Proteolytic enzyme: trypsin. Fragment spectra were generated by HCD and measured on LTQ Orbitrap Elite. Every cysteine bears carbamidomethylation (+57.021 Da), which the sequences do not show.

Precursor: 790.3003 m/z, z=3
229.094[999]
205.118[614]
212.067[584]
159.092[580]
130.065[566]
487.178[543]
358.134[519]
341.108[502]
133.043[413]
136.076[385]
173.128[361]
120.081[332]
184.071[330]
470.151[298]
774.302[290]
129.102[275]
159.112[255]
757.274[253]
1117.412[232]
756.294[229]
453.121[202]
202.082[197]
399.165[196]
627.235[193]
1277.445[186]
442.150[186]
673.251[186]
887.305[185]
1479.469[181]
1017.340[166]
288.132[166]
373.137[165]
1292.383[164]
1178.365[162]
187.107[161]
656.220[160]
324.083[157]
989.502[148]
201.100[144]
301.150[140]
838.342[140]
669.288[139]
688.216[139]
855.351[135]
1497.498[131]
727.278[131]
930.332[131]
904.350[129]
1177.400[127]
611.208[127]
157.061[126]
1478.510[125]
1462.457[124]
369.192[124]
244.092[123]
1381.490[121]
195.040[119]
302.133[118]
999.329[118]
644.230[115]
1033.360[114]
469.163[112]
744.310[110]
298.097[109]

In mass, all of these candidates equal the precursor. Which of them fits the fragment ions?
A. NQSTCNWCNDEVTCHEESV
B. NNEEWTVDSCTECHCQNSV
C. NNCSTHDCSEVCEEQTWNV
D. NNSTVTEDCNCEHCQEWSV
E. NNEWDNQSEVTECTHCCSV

NNEEWTVDSCTECHCQNSV, choice B. The counts of b and y ions that match are 1 for A, 9 for B, 1 for C, 2 for D and 4 for E.

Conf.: high
Peaks accounted for: 133.043 imm(C(cam)), 159.092 imm(W), 184.071 int NS-H2O, 187.107 y2-H2O, 201.100 a2, 202.082 int NS, 205.118 y2, 212.067 b2-NH3, 229.094 b2, 244.092 int NE, 288.132 int WT, 298.097 int CH, 301.150 y3-H2O, 302.133 y3-NH3, 341.108 b3-NH3, 358.134 b3, 373.137 int NEE, 469.163 b4-H2O, 470.151 b4-NH3, 487.178 b4, 656.220 b5-NH3, 673.251 b5, 727.278 y6-NH3, 744.310 y6, 756.294 b6-H2O, 757.274 b6-NH3, 774.302 b6, 855.351 b7-H2O, 887.305 y7-NH3, 904.350 y7, 1017.340 b16-NH3 2+, 1117.412 y9-NH3, 1277.445 y10-NH3, 1381.490 y11, 1478.510 y12-H2O, 1479.469 y12-NH3